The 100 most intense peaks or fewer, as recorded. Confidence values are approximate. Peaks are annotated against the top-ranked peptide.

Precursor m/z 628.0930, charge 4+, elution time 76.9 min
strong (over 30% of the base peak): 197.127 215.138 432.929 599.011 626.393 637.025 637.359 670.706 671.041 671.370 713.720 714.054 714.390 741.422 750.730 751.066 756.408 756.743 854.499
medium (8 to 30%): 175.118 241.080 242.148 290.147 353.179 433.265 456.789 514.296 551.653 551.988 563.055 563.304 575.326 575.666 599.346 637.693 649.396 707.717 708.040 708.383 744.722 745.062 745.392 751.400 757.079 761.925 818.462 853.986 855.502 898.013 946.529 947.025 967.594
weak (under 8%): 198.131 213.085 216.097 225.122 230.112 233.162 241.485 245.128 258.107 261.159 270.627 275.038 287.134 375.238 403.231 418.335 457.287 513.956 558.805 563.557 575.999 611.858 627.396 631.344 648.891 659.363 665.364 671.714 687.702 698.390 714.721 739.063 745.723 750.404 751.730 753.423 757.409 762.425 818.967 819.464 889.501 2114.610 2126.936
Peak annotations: y17^3 isotope = 671.041, y18^3 isotope = 714.054, y18^3 = 713.720, y16^3 isotope = 637.359, y17^3 = 670.706, y16^3 = 637.025, y18^3 2nd isotope = 714.390, y17^3 2nd isotope = 671.370, a2 = 215.138, y19^3 = 756.408, y15^3 = 599.011, y19^3 isotope = 756.743, y10^3 = 432.929, b3-H2O = 353.179, y19^3 2nd isotope = 757.079, y15^3 isotope = 599.346, y13-NH3^2 = 818.462, y14^3 = 575.326, y10^3 isotope = 433.265, y12-NH3^2 = 761.925, y14-NH3^2 = 853.986, y1 = 175.118, y13^3 = 551.653, y14^3 isotope = 575.666, y7^2 = 456.789, y16^3 2nd isotope = 637.693, y15^2 = 898.013, internal-LQ = 242.148, y16-NH3^2 isotope = 947.025, y16-NH3^2 = 946.529, y13^3 isotope = 551.988, internal-QE = 258.107, y10^2 = 648.891, b2-H2O = 225.122, y18^3 3rd isotope = 714.721, y19^3 3rd isotope = 757.409, y14^3 2nd isotope = 575.999, y12-NH3^2 isotope = 762.425, internal-TN = 216.097, y13-NH3^2 2nd isotope = 819.464, y13-NH3^2 isotope = 818.967, y15-NH3^2 = 889.501, y12^3 = 513.956, y7^2 isotope = 457.287, internal-TNA = 287.134, internal-QE-CO = 230.112
Best candidate: ELQETNAALQDVRELLRQQVR [0.99]
Modified residues: none | Molecular formula: C105H181N35O36 | Calculated mass: 2508.3408 Da | Intensity explained: 61% | Bond coverage: 11 of 20 | Protein's organism: Homo sapiens | Measured neutral mass: 2508.343 Da | Residues the ladder does not order: E1-L2, Q10-D11, V12-E14, L15-V20

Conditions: The sample originates from Homo sapiens. Recorded for this sample: material: urine; method: MStern blot, Q Exactive, 75 min gradient, DDA. Proteins were proteolysed with trypsin. These are HCD spectra.